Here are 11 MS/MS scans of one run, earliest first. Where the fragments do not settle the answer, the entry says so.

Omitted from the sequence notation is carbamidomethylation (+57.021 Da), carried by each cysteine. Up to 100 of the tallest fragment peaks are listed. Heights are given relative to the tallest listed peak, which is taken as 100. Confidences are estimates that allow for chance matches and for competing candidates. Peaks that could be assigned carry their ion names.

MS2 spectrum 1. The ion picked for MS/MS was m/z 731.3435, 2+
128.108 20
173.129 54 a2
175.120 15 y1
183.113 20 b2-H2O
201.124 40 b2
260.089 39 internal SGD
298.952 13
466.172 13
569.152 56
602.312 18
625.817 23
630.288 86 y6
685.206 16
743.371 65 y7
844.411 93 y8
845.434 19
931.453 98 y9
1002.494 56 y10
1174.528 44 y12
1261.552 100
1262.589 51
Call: VTSGDASTISD(-h2o)EAAR
How sure: speculative, 35%
Next best: VTSGDASTIS(-h2o)DEAAR (speculative, 35%); VTSGDASTISDE(-h2o)AAR (speculative, 15%)

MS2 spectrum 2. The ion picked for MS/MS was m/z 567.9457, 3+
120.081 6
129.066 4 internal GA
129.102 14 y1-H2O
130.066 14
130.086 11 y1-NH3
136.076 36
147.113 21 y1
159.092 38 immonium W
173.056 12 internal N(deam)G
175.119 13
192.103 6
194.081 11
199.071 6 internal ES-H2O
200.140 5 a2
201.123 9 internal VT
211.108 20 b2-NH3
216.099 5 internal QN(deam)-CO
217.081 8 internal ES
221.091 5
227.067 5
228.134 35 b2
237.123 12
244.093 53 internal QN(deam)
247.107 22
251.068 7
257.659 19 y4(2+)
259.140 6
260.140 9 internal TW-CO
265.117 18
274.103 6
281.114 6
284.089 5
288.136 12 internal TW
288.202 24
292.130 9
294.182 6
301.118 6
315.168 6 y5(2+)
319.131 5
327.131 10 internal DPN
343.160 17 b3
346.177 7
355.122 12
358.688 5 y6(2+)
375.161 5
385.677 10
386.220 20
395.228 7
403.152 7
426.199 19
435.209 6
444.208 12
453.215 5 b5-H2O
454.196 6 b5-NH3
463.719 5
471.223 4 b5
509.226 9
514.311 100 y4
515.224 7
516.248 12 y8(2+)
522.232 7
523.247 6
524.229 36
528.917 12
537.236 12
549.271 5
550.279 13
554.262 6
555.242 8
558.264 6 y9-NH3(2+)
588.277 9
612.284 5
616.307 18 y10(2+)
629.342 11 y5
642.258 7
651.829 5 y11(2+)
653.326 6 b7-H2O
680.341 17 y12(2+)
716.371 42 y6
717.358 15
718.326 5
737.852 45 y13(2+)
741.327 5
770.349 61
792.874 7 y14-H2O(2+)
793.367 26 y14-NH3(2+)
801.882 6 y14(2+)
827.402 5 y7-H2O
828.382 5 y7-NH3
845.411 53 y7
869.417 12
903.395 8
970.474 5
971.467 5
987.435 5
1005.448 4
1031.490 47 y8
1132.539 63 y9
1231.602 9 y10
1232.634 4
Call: VQN(deam)GAVTWESDPNRK
How sure: firm, 99%
Elemental formula: C72H112N22O26
Bonds covered: 12 of 14
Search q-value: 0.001
Residues whose order the peaks leave open: P12-R14

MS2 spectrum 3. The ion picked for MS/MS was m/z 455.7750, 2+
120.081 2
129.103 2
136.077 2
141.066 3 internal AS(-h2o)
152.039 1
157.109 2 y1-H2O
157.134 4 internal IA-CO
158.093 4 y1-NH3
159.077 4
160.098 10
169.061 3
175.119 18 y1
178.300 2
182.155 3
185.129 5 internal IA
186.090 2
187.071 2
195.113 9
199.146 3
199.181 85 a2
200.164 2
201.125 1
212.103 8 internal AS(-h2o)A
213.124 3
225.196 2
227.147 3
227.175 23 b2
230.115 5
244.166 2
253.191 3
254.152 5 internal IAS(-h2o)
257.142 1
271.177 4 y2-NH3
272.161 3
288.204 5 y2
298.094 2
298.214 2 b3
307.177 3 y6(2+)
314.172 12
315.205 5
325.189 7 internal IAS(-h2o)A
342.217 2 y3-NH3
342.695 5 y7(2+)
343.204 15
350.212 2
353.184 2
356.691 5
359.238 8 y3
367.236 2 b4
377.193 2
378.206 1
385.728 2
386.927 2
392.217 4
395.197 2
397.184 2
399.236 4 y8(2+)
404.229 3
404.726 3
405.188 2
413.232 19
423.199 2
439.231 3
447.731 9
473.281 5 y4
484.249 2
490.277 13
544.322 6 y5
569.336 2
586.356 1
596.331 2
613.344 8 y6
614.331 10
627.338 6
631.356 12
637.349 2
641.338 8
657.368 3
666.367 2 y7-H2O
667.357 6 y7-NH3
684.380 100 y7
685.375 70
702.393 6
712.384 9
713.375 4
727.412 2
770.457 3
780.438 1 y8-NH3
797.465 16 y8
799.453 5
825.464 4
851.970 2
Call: LIAS(-h2o)ANAIR
How sure: good, 90%
Elemental formula: C40H71N13O11
Bonds covered: 8 of 8
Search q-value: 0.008
Residues whose order the peaks leave open: none

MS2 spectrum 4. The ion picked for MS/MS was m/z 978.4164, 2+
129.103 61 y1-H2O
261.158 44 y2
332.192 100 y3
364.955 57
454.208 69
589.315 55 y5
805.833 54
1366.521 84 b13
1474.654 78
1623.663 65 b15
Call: AGDTHSTDYTMGEWAANK picked at isotope +1
How sure: tentative, 60%

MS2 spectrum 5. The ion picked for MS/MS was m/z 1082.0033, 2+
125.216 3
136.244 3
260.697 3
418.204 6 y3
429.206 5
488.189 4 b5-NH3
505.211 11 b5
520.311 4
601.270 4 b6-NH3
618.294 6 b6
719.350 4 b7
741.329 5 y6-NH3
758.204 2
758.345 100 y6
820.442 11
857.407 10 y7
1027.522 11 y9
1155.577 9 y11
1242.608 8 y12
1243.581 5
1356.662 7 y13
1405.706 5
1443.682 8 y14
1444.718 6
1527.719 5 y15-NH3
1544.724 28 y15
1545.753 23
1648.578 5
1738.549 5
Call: ASTNMITSNSGAGLVPQDENR picked at isotope +1
How sure: good, 90%
Elemental formula: C86H144N28O35S
Bonds covered: 10 of 20
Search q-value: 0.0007
Residues whose order the peaks leave open: A1-M5, G11-A12, G13-L14, P16-D18, E19-R21

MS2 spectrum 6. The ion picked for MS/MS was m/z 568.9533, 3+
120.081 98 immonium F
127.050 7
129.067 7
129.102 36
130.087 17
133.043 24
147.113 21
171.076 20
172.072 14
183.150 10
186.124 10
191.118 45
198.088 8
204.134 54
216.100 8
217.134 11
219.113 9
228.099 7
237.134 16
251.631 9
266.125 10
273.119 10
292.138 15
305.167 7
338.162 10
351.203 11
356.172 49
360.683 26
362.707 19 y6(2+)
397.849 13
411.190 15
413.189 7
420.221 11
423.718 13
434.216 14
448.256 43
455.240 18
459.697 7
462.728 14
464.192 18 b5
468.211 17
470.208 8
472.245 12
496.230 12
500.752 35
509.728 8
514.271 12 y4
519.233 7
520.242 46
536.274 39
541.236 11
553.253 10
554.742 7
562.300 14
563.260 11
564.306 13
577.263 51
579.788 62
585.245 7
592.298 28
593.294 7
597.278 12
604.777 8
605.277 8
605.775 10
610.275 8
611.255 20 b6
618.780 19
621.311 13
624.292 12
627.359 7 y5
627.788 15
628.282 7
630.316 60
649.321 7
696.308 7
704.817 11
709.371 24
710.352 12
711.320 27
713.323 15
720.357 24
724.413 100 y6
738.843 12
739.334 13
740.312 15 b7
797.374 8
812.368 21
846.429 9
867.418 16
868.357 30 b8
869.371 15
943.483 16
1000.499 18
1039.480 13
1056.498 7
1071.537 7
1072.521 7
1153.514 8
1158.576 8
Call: HGGPN(deam)FEQLPINQPR
How sure: good, 90%
Elemental formula: C75H113N23O23
Bonds covered: 7 of 14
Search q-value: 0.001
Residues whose order the peaks leave open: H1-N5, N12-R15

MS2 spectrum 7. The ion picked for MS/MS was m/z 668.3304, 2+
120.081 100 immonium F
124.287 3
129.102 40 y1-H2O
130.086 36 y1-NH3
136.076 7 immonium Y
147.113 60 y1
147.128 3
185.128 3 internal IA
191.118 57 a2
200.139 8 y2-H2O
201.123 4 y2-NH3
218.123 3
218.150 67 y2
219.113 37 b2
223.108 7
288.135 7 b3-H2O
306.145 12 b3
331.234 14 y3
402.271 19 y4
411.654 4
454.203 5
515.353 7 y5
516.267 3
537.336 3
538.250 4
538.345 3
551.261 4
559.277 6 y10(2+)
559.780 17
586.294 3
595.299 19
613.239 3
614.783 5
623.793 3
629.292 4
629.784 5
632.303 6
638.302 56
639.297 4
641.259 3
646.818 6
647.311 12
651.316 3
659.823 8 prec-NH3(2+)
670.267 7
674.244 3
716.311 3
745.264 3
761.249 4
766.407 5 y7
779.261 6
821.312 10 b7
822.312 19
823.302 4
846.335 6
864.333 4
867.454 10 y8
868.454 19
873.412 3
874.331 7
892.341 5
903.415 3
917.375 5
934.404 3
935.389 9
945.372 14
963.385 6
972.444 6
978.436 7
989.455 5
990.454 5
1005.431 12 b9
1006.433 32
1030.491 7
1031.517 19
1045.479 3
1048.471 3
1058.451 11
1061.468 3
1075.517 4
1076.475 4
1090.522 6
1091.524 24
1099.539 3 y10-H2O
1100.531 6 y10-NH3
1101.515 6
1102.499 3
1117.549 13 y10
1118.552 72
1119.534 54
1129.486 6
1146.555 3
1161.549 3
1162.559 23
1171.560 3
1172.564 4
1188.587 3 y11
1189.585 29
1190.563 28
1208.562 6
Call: FASYTNDIALAK, carrying a sodium ion in place of a proton (+21.982 Da) at an undetermined site
How sure: good, 90%

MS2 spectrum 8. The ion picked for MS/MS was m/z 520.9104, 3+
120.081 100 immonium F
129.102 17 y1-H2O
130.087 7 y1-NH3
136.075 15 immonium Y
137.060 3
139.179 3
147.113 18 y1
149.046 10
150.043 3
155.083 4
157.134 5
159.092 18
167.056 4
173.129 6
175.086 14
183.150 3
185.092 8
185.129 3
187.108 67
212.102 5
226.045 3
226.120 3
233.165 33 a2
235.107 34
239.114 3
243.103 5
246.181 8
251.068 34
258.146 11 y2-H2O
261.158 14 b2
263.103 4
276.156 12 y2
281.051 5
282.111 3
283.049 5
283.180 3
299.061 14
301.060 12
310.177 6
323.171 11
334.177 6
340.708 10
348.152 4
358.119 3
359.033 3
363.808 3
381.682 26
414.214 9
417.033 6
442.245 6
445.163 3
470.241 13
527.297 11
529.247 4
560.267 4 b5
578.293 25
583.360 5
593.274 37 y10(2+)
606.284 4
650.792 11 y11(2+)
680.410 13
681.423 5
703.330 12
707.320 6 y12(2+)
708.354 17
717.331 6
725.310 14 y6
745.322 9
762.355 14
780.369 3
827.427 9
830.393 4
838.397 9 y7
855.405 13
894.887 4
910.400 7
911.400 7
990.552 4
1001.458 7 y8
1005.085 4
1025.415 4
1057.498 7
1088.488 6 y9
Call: FLDPSYLPTNDEK + a sodium ion in place of a proton (+21.982 Da) (site open)
How sure: good, 90%

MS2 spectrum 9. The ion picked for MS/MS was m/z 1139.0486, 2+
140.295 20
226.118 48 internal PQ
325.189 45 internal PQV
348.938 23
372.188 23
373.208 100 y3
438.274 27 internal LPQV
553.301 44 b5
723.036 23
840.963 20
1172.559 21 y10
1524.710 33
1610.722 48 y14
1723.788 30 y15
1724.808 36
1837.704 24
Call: DLPQVISTSYGENEQEIPEK picked at isotope +1
How sure: tentative, 60%

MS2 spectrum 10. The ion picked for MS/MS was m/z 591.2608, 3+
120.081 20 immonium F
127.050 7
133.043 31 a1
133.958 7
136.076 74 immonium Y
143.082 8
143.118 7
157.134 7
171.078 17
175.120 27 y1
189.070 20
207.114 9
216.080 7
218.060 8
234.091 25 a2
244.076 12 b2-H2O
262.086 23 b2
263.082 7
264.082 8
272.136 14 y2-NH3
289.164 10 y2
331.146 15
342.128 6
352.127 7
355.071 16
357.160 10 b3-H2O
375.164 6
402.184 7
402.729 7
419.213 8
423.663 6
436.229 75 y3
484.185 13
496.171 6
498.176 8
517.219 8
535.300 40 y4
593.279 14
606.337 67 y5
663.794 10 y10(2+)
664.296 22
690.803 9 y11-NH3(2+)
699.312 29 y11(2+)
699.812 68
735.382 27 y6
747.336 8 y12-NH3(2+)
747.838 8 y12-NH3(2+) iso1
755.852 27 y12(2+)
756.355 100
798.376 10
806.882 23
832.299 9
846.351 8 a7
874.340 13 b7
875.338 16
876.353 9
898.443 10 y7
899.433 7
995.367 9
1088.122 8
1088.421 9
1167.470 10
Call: CTIAYNEYEAVFNR plus a sodium ion in place of a proton (+21.982 Da), site not determined
How sure: good, 90%

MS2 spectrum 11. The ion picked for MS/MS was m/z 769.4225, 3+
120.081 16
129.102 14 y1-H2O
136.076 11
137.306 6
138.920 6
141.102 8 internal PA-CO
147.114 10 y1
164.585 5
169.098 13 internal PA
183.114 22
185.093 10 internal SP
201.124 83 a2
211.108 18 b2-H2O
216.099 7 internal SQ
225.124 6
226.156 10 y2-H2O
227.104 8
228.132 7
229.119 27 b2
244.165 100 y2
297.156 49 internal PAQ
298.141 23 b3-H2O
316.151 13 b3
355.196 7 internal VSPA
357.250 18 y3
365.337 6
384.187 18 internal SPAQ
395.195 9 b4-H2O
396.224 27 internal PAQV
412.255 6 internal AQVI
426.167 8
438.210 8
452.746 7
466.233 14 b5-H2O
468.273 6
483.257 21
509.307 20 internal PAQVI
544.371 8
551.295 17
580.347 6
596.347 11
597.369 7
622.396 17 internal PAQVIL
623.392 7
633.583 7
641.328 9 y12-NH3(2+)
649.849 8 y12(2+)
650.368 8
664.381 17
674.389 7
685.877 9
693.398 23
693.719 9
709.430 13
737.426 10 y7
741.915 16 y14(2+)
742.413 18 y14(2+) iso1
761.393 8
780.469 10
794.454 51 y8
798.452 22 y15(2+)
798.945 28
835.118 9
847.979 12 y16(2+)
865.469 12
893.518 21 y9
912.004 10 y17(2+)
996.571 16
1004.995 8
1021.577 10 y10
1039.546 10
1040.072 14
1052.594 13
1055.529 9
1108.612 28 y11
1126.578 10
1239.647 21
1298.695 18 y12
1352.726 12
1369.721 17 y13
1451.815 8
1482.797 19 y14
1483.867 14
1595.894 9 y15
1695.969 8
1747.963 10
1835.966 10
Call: EVSPAQVILAW(kyn)SQVGGHSVIPK
How sure: good, 90%
Elemental formula: C104H168N28O31
Bonds covered: 16 of 21
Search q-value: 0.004
Residues whose order the peaks leave open: E1-V2, P4-A5, G16-V19

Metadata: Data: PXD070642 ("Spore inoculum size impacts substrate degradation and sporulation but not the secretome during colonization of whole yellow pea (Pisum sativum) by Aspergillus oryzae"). Organisms in this study: Lathyrus oleraceus and Aspergillus oryzae RIB40. Sample conditions: material: aqueous extract of colonized pea; time: 7 days; medium: whole yellow pea (solid-state fermentation). Peptides were produced with trypsin as the protease. Tandem mass spectra were obtained on Orbitrap Exploris 480.